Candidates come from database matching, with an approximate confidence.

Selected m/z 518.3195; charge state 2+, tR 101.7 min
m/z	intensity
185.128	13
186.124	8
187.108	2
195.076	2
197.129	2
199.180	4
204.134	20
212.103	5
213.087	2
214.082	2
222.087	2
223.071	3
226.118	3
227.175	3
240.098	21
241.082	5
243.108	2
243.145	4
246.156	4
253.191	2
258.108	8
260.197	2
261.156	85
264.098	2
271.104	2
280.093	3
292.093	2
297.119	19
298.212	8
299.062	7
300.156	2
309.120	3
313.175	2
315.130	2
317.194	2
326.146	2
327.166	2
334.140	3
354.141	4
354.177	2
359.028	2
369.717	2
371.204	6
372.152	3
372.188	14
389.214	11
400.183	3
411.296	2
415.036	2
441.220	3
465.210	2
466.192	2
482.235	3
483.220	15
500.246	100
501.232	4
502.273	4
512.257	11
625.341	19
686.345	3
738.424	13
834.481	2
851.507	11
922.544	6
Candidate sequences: {"IALLLAHER": "99%"}
Mods: none
Chemical formula: C47H82N14O12
Theoretical neutral mass: 1034.6237 Da
Precursor error: +0.8 ppm
Intensity explained: 18%
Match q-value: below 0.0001
Source protein: Ferrous iron transport protein B (feoB-2, Q8KGB2)
Organism: Chlorobaculum tepidum
Measured neutral mass: 1034.624 Da
Identified fragments:
625.341	y5
738.424	y6
185.128	b2
512.257	y4
851.507	y7
298.212	b3
922.544	y8
441.220	y3
369.717	y6++
411.296	b4
834.481	y7-NH3
313.175	y5++

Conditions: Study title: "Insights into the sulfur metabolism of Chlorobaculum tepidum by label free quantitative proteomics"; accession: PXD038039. Sample from Chlorobaculum tepidum TLS. The protein sample was treated with trypsin for digestion. The technique used to fragment the peptides was HCD.